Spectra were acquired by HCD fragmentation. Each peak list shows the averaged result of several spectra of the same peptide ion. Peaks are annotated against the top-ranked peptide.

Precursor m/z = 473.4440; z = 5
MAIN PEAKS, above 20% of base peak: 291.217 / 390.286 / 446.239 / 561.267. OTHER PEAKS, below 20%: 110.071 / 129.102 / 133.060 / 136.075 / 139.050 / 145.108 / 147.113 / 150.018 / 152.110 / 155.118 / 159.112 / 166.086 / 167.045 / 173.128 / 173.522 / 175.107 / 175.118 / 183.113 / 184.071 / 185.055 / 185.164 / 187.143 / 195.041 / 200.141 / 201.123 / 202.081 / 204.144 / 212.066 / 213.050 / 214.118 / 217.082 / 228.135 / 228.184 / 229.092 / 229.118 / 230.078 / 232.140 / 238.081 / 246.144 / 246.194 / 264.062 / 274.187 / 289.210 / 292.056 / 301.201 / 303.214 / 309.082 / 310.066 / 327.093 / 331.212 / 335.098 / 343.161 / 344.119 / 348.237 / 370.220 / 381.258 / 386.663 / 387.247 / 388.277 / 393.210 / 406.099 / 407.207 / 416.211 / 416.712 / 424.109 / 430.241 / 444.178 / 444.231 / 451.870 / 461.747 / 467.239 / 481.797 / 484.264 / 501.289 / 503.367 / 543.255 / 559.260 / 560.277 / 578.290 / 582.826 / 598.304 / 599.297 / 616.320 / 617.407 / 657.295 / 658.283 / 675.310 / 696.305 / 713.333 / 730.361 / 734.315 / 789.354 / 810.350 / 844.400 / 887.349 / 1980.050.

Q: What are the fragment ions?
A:
y1+ +K[+144.1021]	291.22
y2+ +V	390.29
y3+ +I	503.37
b1+ +[+144.1021]-S	232.14
b2+ +V	331.21
b3+ +D	446.24
b4+ +D	561.27
b5+ +N	675.31
b6+ +N	789.35
y1-NH3+	274.19
b4-H2O+	543.26
b5-H2O+	657.30
b5-NH3+	658.28
a2+	303.21
internal NI-CO	200.14
internal DN-CO	202.08
internal NI	228.14
internal NN	229.09
internal DN	230.08
internal DNI	343.16
internal DNN	344.12
internal NK[+144.1021]	387.25
internal VDDN	444.18
internal NNK[+144.1021]	501.29
internal K[+144.1021]NND	616.32
tag ion	145.11

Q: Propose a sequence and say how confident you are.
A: [+144.1021]-SVDDNNNNNK[+144.1021]NNDNIVK[+144.1021], very high, 99%